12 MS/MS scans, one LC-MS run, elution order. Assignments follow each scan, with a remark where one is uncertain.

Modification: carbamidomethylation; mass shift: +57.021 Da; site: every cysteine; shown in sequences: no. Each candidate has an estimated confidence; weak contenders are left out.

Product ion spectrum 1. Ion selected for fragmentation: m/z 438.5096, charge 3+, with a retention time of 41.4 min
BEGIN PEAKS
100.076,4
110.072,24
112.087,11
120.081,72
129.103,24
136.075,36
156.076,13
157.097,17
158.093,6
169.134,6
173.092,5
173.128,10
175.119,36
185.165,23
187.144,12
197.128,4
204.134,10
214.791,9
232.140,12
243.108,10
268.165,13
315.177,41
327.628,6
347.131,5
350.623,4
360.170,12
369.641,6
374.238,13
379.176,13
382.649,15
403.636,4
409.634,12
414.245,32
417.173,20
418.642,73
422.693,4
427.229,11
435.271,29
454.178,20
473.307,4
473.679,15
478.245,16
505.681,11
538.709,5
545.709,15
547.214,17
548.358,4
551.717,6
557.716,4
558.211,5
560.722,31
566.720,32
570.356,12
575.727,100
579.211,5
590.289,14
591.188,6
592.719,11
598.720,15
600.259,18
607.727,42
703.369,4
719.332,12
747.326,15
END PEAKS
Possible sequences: {"VGFYESDVM(ox)GR and a calcium ion in place of two protons (+37.947 Da), position not fixed by the fragments": "90%"}
Protein's organism: Homo sapiens
Peak labels: 112.087: immonium R-NH3 | 120.081: immonium F | 129.103: a2 | 136.075: immonium Y | 157.097: b2 | 158.093: y1-NH3 | 175.119: y1 | 232.140: y2 | 315.177: y3-CH4SO | 379.176: y3 | 414.245: y4-CH4SO | 473.679: y8-CH4SO²⁺ | 478.245: y4 | 505.681: y8²⁺ | 547.214: y9-CH4SO²⁺ | 575.727: y10-CH4SO²⁺ | 579.211: y9²⁺ | 598.720: y10-H2O²⁺ | 607.727: y10²⁺

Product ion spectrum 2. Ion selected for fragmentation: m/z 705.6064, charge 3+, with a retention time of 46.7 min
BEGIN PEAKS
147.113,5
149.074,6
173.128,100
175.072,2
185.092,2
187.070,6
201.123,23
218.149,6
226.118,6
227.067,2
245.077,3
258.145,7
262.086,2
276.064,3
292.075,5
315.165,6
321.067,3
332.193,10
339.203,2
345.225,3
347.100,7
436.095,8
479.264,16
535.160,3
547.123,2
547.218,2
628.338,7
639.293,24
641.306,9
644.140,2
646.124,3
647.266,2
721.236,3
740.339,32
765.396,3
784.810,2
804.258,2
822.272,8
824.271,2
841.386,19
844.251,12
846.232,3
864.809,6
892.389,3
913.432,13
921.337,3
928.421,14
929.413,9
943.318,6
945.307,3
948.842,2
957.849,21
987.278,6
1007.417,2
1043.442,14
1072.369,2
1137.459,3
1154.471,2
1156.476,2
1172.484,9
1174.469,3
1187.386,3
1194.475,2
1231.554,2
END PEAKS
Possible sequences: {"SLGECCDVEDSTTCFNAK with a sodium ion in place of a proton (+21.982 Da); the site is not settled": "90%"}
Protein's organism: Homo sapiens
Peak labels: 147.113: y1 | 173.128: a2 | 187.070: internal GE | 201.123: b2 | 218.149: y2 | 258.145: b3 | 262.086: internal TC | 276.064: internal CD | 315.165: y3-NH3 | 321.067: internal CC | 332.193: y3 | 347.100: internal GEC | 436.095: internal CCD | 479.264: y4 | 535.160: internal CCDV | 547.218: b5 | 639.293: y5 | 647.266: y11²⁺ | 740.339: y6 | 784.810: y13²⁺ | 804.258: b7-H2O | 822.272: b7 | 841.386: y7 | 864.809: y14²⁺ | 921.337: b8 | 928.421: y8 | 948.842: y16-H2O²⁺ | 957.849: y16²⁺ | 1043.442: y9 | 1072.369: b9 | 1187.386: b10 | 1194.475: y10

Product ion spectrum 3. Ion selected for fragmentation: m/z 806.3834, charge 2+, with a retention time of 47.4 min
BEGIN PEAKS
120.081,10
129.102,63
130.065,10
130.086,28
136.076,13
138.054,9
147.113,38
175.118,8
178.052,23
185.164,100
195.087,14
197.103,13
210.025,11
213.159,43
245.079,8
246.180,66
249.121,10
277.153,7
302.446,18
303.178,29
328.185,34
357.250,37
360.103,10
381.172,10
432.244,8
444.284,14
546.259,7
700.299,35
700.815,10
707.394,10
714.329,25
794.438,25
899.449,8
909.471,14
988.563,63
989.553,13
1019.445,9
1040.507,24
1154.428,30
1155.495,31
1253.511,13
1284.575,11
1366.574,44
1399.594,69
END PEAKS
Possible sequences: {"LVDEDMN(deam)SFKADVK": "99%"}
Intensity explained: 58%
Cleavages seen: 8 of 13
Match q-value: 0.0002
Protein's organism: Homo sapiens
Peak labels: 120.081: immonium F | 129.102: y1-H2O | 130.086: y1-NH3 | 147.113: y1 | 185.164: a2 | 213.159: b2 | 246.180: y2 | 328.185: b3 | 360.103: internal DED | 432.244: y4 | 700.299: y12²⁺ | 794.438: y7 | 909.471: y8 | 1040.507: y9 | 1284.575: y11 | 1366.574: b12 | 1399.594: y12

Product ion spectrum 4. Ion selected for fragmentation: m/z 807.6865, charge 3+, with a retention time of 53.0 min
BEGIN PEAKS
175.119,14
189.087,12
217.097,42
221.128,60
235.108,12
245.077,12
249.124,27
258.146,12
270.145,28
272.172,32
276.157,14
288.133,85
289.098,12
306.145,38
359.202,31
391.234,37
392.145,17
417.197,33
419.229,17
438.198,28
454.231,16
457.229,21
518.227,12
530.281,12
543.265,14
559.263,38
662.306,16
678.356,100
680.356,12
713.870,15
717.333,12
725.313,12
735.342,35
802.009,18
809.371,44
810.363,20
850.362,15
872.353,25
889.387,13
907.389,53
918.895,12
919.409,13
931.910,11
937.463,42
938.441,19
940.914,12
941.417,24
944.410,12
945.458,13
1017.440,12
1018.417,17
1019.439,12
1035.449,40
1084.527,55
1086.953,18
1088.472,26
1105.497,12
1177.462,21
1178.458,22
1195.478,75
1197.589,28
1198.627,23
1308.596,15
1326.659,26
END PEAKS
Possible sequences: unknown

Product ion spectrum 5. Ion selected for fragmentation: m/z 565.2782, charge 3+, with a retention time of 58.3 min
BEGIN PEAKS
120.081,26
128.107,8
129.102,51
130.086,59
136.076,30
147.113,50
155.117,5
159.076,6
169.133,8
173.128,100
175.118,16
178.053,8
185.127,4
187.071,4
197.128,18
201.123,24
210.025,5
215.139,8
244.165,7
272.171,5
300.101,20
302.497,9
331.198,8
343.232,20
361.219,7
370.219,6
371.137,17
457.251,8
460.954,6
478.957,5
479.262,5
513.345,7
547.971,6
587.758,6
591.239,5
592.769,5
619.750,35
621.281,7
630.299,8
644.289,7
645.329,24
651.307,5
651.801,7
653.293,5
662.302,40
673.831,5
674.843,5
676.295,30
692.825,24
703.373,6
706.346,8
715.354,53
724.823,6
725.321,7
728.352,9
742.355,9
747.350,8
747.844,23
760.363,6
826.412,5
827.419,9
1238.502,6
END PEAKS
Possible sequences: {"TVM(ox)VNIENPEGIPVK with a potassium ion in place of a proton (+37.956 Da); the site is not settled": "90%"}
Protein's organism: Homo sapiens
Peak labels: 129.102: y1-H2O | 130.086: y1-NH3 | 147.113: y1 | 173.128: a2 | 201.123: b2 | 343.232: y3 | 361.219: y7-H2O²⁺ | 370.219: y7²⁺ | 513.345: y5 | 673.831: y12²⁺ | 715.354: y13-CH4SO²⁺ | 747.350: y13²⁺ | 1238.502: b11

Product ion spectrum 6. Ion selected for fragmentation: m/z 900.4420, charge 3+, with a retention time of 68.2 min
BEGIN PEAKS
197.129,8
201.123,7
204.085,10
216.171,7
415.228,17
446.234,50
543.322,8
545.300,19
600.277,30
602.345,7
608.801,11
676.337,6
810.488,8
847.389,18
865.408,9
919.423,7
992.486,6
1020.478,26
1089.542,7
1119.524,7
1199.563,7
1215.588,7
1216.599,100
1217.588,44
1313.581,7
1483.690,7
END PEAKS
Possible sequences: {"EKFSDASYQSINIPVTQ(deam)NMVPSSR": "45%", "EKFSDASYQSINIPVTQN(deam)MVPSSR": "45%"}
Protein's organism: Homo sapiens
Peak labels (best match): 197.129: internal PV | 201.123: internal SI | 446.234: y4 | 545.300: y5 | 600.277: y11-NH3²⁺ | 608.801: y11²⁺ | 676.337: y6 | 919.423: y8 | 1020.478: y9 | 1119.524: y10 | 1199.563: y11-NH3 | 1216.599: y11 | 1483.690: b13

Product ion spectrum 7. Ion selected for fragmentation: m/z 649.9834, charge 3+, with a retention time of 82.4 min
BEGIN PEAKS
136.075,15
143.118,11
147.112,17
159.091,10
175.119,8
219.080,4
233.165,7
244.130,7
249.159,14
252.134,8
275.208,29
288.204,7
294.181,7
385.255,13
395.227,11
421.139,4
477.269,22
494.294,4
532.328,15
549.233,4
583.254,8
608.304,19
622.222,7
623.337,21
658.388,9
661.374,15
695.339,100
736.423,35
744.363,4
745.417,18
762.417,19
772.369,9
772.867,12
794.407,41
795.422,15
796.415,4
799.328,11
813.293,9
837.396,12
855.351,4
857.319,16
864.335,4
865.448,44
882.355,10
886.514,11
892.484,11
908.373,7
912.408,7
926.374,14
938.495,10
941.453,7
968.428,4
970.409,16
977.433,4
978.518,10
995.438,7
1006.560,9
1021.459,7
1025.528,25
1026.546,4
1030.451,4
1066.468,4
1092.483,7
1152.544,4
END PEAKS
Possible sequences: {"DSITTWEILAVSMSDKK plus an aluminium ion in place of three protons (+23.958 Da), site not determined": "90%"}
Protein's organism: Homo sapiens
Peak labels: 147.112: y1 | 159.091: immonium W | 275.208: y2 | 421.139: internal SMSD | 477.269: y4 | 608.304: y5 | 695.339: y6 | 794.407: y7 | 857.319: b7 | 865.448: y8 | 970.409: b8 | 978.518: y9

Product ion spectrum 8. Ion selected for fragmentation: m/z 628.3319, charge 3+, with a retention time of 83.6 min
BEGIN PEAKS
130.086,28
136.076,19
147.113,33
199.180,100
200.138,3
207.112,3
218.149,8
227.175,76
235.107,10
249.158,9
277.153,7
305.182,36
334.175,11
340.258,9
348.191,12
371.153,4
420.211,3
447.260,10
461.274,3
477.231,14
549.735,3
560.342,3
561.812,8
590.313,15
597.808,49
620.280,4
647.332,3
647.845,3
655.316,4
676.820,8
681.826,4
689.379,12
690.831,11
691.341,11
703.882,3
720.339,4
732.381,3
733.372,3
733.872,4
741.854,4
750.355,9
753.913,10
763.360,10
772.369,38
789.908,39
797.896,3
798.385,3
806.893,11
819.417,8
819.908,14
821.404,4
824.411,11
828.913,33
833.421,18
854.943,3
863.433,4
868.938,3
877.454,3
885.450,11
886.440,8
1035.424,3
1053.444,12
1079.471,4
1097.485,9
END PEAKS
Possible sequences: {"LLIYAVLPTGDVIGDSAK plus a calcium ion in place of two protons (+37.947 Da), site not determined": "90%"}
Protein's organism: Homo sapiens
Peak labels: 130.086: y1-NH3 | 136.076: immonium Y | 147.113: y1 | 199.180: a2 | 200.138: y2-H2O | 207.112: internal YA-CO | 218.149: y2 | 227.175: b2 | 235.107: internal YA | 249.158: internal IY-CO | 277.153: internal IY | 305.182: y3 | 334.175: internal YAV | 340.258: b3 | 348.191: internal IYA | 420.211: y4 | 447.260: internal IYAV | 461.274: internal LIYA | 477.231: y5 | 590.313: y6 | 655.316: y13²⁺ | 681.826: y14-H2O²⁺ | 689.379: y7 | 690.831: y14²⁺ | 763.360: y15-H2O²⁺ | 772.369: y15²⁺ | 819.908: y16-H2O²⁺ | 828.913: y16²⁺ | 885.450: y17²⁺ | 1079.471: y11-H2O | 1097.485: y11

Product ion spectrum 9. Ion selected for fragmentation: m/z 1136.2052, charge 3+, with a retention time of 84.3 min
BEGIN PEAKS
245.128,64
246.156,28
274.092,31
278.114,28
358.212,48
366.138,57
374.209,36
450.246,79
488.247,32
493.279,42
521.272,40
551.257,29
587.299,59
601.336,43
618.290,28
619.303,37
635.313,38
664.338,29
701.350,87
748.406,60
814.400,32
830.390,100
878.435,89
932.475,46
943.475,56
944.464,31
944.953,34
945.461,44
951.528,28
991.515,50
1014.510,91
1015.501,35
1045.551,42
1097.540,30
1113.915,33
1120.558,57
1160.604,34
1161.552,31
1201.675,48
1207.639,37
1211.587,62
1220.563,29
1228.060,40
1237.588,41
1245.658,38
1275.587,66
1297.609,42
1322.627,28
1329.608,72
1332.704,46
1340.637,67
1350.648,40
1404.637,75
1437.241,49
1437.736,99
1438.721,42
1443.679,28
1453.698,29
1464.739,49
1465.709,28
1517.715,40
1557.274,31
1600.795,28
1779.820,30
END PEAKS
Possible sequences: {"FPLYNLGFGNNLNYN(deam)FLENM(ox)ALENHGFAR": "65%", "FPLYNLGFGNNLN(deam)YNFLENM(ox)ALENHGFAR": "15%", "FPLYNLGFGNNLNYNFLENM(ox)ALENHGFAR isolated at M+1": "5%"}
Protein's organism: Homo sapiens
Peak labels (best match): 245.128: b2 | 246.156: y2 | 278.114: internal YN | 358.212: b3 | 374.209: internal PLY | 450.246: y4 | 488.247: internal PLYN | 493.279: a4 | 521.272: b4 | 587.299: y5 | 601.336: internal PLYNL | 618.290: b5-NH3 | 635.313: b5 | 701.350: y6 | 748.406: b6 | 830.390: y7 | 943.475: y8 | 991.515: b9-H2O | 1014.510: y9 | 1161.552: y10 | 1211.587: y11-CH4SO | 1220.563: b11-NH3 | 1228.060: y21²⁺ | 1237.588: b11 | 1275.587: y11 | 1340.637: y12-CH4SO | 1404.637: y12 | 1443.679: y25²⁺ | 1464.739: b13 | 1517.715: y13 | 1600.795: y14-CH4SO | 1779.820: y15

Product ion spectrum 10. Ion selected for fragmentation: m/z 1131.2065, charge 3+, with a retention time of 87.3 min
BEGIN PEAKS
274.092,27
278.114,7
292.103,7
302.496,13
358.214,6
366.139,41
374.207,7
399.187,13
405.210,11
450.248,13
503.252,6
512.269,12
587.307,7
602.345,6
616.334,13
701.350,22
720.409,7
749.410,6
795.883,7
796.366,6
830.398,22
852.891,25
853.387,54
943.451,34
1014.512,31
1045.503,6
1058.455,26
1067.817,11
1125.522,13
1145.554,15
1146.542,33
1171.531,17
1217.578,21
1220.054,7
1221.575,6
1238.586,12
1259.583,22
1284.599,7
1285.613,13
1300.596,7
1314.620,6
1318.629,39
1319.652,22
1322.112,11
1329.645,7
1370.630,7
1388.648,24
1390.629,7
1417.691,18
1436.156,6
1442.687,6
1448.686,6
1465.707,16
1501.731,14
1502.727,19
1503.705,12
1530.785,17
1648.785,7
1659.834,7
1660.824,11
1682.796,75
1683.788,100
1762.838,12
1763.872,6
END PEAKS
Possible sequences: {"FPLYNLGFGNN(deam)LNYNFLENMALENHGFAR isolated at M+1": "80%"}
Peak labels: 358.214: b3 | 374.207: internal PLY | 450.248: y4 | 587.307: y5 | 701.350: y6 | 830.398: y7 | 1014.512: y9 | 1125.522: y19-H2O²⁺ | 1145.554: y10 | 1220.054: y21²⁺ | 1221.575: b11-NH3 | 1238.586: b11 | 1259.583: y11 | 1284.599: y22-H2O²⁺ | 1322.112: y23²⁺ | 1370.630: y12-H2O | 1388.648: y12 | 1448.686: b13-NH3 | 1465.707: b13 | 1501.731: y13 | 1502.727: y13 isotope | 1648.785: y14 | 1762.838: y15

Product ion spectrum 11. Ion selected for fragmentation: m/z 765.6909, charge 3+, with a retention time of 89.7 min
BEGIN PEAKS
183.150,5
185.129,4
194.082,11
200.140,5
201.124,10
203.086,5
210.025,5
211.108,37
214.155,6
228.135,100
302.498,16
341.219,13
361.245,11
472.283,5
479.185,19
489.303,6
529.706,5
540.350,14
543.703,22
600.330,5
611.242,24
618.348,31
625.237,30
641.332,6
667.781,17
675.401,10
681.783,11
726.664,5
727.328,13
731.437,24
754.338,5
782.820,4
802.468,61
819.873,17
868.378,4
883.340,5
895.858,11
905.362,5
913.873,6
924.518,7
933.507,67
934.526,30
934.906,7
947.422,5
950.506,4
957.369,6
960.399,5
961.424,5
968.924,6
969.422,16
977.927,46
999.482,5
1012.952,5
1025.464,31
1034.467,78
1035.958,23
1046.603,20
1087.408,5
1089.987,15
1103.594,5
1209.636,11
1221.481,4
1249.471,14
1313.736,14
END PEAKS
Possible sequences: {"VQLSNDFDEYIMAIEQTIK with a potassium ion in place of a proton (+37.956 Da); the site is not settled": "90%"}
Protein's organism: Homo sapiens
Peak labels: 185.129: internal AI | 200.140: a2 | 201.124: internal LS | 203.086: internal MA | 211.108: b2-NH3 | 228.135: b2 | 341.219: b3 | 361.245: y3 | 472.283: y4-NH3 | 489.303: y4 | 600.330: y5-H2O | 618.348: y5 | 731.437: y6 | 802.468: y7 | 819.873: y13²⁺ | 868.378: y14-H2O²⁺ | 933.507: y8 | 957.369: b8 | 968.924: y16-H2O²⁺ | 969.422: y16-NH3²⁺ | 977.927: y16²⁺ | 1025.464: y17-H2O²⁺ | 1034.467: y17²⁺ | 1046.603: y9 | 1089.987: y18-NH3²⁺ | 1209.636: y10 | 1221.481: a10 | 1249.471: b10

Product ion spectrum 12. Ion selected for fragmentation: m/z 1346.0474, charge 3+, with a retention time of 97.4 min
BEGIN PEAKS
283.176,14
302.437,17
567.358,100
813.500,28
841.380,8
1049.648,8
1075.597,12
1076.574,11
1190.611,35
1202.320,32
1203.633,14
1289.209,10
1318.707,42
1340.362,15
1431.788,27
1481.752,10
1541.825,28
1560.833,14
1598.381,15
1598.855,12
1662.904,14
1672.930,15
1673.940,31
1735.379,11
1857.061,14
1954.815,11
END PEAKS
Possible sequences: {"WEDPGKQLYNVEATSYALLALLQ(deam)LKDFDFVPPVVR": "35%", "WEDPGKQLYNVEATSYALLALLQLKDFDFVPPVVR isolated at M+1": "20%", "WEDPGKQLYN(deam)VEATSYALLALLQLKDFDFVPPVVR": "15%"}
Peak labels (best match): 283.176: internal PGK | 567.358: y5 | 813.500: y7 | 841.380: b7 | 1075.597: y9 | 1190.611: y10 | 1289.209: y23²⁺ | 1318.707: y11 | 1340.362: prec-NH3³⁺ | 1431.788: y12 | 1541.825: y27²⁺ | 1560.833: y13 | 1598.381: y28²⁺ | 1673.940: y14 | 1735.379: b30²⁺

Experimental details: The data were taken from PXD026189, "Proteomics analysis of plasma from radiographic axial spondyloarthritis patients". The sample was taken from Homo sapiens. Sample details: material: depleted plasma; treatment: adalimumab; clinical group: axial spondyloarthritis, non-responder. For digestion, trypsin was used. Spectrometer: Q Exactive HF.